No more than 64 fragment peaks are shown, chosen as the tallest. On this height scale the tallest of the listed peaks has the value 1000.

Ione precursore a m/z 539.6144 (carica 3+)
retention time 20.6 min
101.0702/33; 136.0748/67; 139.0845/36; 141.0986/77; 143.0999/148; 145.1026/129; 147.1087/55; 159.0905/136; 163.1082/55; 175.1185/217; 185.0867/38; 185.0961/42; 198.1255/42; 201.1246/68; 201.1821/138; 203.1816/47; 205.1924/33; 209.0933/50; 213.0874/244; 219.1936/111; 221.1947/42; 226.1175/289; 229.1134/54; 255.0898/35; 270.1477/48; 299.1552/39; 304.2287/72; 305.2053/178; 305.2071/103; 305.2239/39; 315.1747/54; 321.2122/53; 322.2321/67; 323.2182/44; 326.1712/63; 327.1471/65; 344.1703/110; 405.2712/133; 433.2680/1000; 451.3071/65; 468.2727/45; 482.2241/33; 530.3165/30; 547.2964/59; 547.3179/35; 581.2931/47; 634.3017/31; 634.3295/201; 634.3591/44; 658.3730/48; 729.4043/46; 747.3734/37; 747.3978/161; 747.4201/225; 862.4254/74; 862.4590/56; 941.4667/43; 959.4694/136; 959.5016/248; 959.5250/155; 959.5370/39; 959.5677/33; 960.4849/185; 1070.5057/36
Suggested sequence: [iTRAQ8plex]-QPQPDISSVWR
Estimated probability: 99%
Runners-up: -
Precursor mass error: -25.4 ppm
Explained intensity: 52%
Bond coverage: 8 of 10
Precursor neutral mass: 1615.821 Da
Stretches of unproven order: S8-W10
Assigned peaks:
  175.1185 y1 +R
  547.2964 y4 +SVW
  634.3295 y5 +S
  747.4201 y6 +I
  862.4254 y7 +D
  959.5016 y8 +P
  433.2680 b1 +[iTRAQ8plex]-Q
  530.3165 b2 +P
  658.3730 b3 +Q
  344.1703 y2-NH3
  729.4043 y6-H2O
  941.4667 y8-H2O
  1070.5057 y9-NH3
  405.2712 a1
  201.1246 IS internal
  213.0874 PD internal
  226.1175 PQ internal
  326.1712 PDI internal
  101.0702 imm(Q)
  159.0905 imm(W)

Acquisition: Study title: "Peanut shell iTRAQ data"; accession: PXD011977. Species of origin: Arachis hypogaea. Recorded for this sample: run type: fraction series; material: shell; extract: high-pH reversed-phase peptide fraction; itraq channels: mixed treatment conditions. The proteins had been digested by trypsin. Mass spectrometer used: TripleTOF 5600.